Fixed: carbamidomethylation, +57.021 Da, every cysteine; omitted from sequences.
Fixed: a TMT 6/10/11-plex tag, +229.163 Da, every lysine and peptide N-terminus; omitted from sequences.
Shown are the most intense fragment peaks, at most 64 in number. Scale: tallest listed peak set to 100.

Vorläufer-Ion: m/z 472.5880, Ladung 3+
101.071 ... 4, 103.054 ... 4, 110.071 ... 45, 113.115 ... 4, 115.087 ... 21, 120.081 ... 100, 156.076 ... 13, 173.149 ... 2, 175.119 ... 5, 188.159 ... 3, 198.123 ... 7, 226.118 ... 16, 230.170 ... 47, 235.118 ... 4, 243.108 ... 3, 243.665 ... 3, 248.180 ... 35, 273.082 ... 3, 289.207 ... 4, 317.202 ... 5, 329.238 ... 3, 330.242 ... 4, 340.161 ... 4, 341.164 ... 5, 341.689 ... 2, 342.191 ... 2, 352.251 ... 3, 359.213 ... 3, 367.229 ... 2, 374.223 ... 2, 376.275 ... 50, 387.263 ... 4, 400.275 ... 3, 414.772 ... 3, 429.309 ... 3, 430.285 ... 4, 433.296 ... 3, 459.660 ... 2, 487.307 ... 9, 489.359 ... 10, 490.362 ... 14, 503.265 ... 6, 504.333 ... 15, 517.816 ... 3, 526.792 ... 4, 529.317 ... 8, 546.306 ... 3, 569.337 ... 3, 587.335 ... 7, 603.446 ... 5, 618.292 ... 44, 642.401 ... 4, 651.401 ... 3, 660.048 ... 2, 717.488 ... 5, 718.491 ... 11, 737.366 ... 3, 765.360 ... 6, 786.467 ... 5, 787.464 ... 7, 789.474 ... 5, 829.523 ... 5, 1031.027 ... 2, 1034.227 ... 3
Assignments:
376.275  y1 +K
504.333  y2 +Q
651.401  y3 +F
317.202  b1 +S
374.223  b2 +G
503.265  b3 +E
618.292  b4 +D
765.360  b5 +F
487.307  y2-NH3
289.207  a1
737.366  a5
101.071  Imm-Q
120.081  Imm-F
230.170  cleaved tag
Ranked matches: {"SGEDFFQK": "very strong"}
Elemental formula: C59[13C]8H100N12[15N]2O19 | Precursor mass error: -5.4 ppm | Intensity explained: 48% | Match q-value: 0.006 | Protein: Protein bicaudal C homolog 1 (Bicc1, Q99MQ1) | Position in protein: 74-81 | Taxon: Mus musculus | Observed mass: 1414.742 Da

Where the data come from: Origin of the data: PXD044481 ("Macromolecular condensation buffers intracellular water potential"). Biological source: Mus musculus. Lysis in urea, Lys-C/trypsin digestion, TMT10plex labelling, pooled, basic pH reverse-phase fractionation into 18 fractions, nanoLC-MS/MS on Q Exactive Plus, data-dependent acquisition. Sample details: material: primary lung fibroblasts; tmt channels: control, hypoosmotic, hyperosmotic, low temperature, high temperature (duplicates) mixed in one run. The peptides result from digestion with trypsin. Fragmentation was done with HCD.